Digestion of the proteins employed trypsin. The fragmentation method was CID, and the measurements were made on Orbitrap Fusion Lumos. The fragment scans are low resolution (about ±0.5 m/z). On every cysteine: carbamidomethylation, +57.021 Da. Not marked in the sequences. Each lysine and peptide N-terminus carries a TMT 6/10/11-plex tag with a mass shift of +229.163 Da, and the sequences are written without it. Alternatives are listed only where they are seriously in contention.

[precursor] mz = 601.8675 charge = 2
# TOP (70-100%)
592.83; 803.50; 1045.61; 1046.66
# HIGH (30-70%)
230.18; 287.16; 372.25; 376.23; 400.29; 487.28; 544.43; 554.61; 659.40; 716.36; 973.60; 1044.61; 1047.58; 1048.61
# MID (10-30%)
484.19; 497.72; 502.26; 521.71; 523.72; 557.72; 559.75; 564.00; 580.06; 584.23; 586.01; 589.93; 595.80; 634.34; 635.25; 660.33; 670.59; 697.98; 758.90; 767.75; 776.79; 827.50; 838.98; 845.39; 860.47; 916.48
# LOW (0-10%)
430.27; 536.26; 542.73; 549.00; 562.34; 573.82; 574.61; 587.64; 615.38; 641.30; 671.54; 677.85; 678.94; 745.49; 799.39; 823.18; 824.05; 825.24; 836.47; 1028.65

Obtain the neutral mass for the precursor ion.
Subtract 1.00728 from the m/z and multiply the result by 2: 1201.720 Da.

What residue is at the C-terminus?
Lysine, K.

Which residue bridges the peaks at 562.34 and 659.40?
The peaks are 97.06 apart, matching proline (P) with residue mass 97.05.

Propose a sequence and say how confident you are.
- GISGPWK (high, 99%)

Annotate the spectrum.
803.50 y5, 592.83 precursor-H2O++, 716.36 y4, 659.40 y3, 400.29 b2, 372.25 a2, 287.16 b1, 376.23 y1, 487.28 b3, 544.43 b4 or y2-H2O, 827.50 b6, 916.48 y6, 660.33 y3 isotope, 562.34 y2, 641.30 b5 or y3-H2O

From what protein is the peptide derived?
Aldehyde oxidase 1 (Aox1, Q9Z0U5), residues 1290 to 1296.

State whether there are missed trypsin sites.
There are none.

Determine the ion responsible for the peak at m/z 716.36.
That peak, m/z 716.36, is y4: the last 4 residues (GPWK), charge 1+.

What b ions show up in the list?
b1, b2, b3 and b6.